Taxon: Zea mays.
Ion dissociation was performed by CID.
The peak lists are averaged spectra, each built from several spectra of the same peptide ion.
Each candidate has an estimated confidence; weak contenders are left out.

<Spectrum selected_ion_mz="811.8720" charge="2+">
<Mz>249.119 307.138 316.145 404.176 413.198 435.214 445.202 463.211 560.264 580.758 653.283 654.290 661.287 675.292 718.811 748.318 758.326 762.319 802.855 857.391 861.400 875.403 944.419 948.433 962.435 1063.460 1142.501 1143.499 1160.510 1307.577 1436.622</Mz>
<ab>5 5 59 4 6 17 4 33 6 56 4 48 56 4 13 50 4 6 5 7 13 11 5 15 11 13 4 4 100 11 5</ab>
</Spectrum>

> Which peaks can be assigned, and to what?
[(307.138, "y2"), (661.287, "y5"), (748.318, "y6"), (861.400, "y7"), (948.433, "y8"), (1063.460, "y9"), (1160.510, "y10"), (580.758, "y10++"), (1307.577, "y11"), (654.290, "y11++"), (1436.622, "y12"), (718.811, "y12++"), (316.145, "b3"), (463.211, "b4"), (560.264, "b5"), (675.292, "b6"), (762.319, "b7"), (875.403, "b8"), (962.435, "b9"), (1142.501, "y10-H2O"), (445.202, "b4-H2O"), (857.391, "b8-H2O"), (944.419, "b9-H2O"), (435.214, "a4"), (802.855, "precursor-H2O++"), (413.198, "internal PDSL"), (1143.499, "y10-H2O M+1")]

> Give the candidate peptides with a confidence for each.
SVEFPDSLSPEQC[+57.0215]K
P(correct): 99%

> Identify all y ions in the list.
y2, y5, y6, y7, y8, y9, y10, y11 and y12.

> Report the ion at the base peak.
The peak at m/z 1160.510 is the ion y10, which here means the last 10 residues (PDSLSPEQCK), charge 1+.

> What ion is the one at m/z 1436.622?
The peak at m/z 1436.622 belongs to y12, i.e. the last 12 residues (EFPDSLSPEQCK), charge 1+.

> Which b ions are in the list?
b3, b4, b5, b6, b7, b8 and b9.